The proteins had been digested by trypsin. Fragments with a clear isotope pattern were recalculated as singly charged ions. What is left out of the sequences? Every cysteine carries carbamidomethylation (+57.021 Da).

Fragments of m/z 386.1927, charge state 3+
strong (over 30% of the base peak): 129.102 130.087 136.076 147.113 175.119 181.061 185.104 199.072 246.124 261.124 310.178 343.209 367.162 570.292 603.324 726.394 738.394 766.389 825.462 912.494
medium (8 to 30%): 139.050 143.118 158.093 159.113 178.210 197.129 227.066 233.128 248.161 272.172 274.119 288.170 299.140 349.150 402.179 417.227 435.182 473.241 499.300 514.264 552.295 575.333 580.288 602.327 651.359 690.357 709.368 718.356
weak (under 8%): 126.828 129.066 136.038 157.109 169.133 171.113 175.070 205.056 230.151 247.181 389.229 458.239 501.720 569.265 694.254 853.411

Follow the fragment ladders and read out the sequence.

With a charge of 3+, the precursor at m/z 386.1927 amounts to 1155.556 Da as a neutral molecule.

Stepping through the y ions from the C-terminus, beginning from water plus a proton (19.018):
y1 147.113: +128.095 = K
y2 310.178: +163.065 = Y
y3 473.241: +163.063 = Y
y4 570.292: +97.051 = P
y5 726.394: +156.102 = R
y6 825.462: +99.068 = V
y7 912.494: +87.032 = S
The gap from the last y ion to the whole peptide (MH+) is 244.07, which corresponds to a gap that fits D + E, or M(+15.99) + P (order open)

Sequence with mass gaps: {244.07}SVRPYYK.

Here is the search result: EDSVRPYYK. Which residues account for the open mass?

The gap of 244.07 is ED, calculated 244.070.
Calculated mass 1155.556 Da; observed 1155.556 Da.

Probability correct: 99%
What each peak is: y1 = 147.113, y2 = 310.178, y3 = 473.241, y4 = 570.292, y5 = 726.394, y6 = 825.462, y7 = 912.494, y8²⁺ = 514.264, y1-H2O = 129.102, y1-NH3 = 130.087, y5-NH3 = 709.368, b2-H2O = 227.066, b5-H2O = 569.265, internal SVR = 343.209, internal RPY = 417.227, internal DSVR = 458.239, internal RPYY = 580.288, imm(Y) = 136.076